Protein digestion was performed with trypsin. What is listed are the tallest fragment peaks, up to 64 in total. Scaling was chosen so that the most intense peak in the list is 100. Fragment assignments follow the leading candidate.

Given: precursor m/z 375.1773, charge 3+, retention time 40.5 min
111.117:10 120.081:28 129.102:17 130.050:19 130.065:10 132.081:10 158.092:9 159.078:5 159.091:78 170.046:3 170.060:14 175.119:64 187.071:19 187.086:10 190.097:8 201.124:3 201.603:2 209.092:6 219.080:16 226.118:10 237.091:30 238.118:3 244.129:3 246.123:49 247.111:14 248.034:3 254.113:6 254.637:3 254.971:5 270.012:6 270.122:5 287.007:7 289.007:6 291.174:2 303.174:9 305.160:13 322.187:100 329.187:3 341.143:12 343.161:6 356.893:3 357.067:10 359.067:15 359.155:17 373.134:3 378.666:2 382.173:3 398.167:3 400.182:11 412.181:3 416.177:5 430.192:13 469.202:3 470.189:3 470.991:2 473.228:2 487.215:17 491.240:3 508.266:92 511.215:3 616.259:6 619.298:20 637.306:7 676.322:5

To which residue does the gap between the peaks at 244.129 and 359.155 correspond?
Here the gap is 115.026, a match for aspartate (D) with its residue mass of 115.027.

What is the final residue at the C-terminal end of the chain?
Arginine, symbol R.

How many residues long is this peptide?
Residues: 9.

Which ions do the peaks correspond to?
y1 +R = 175.119, y2 +F = 322.187, y3 +W = 508.266, y3^2+ = 254.637, y4 +E = 637.306, b2 +DK = 244.129, b3 +D = 359.155, b4 +A = 430.192, b5 +G = 487.215, b6 +E = 616.259, y1-NH3 = 158.092, y2-NH3 = 305.160, y3-NH3 = 491.240, y3-NH3^2+ = 246.123, y4-H2O = 619.298, y5-H2O = 676.322, b2-H2O = 226.118, b3-H2O = 341.143, b4-H2O = 412.181, b5-H2O = 469.202, b5-NH3 = 470.189, internal DA-CO = 159.078, internal DA = 187.071, internal DAGE = 373.134, imm. F = 120.081, imm. W = 159.091

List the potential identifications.
DKDAGEWFR, probability 0.99

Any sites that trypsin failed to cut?
Yes: after K2 (1 in all).

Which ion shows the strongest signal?
m/z 322.187 is labelled y2, which refers to the last 2 residues (FR), charge 1+.

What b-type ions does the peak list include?
b2, b3, b4, b5 and b6.

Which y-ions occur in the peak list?
y1, y2, y3 and y4.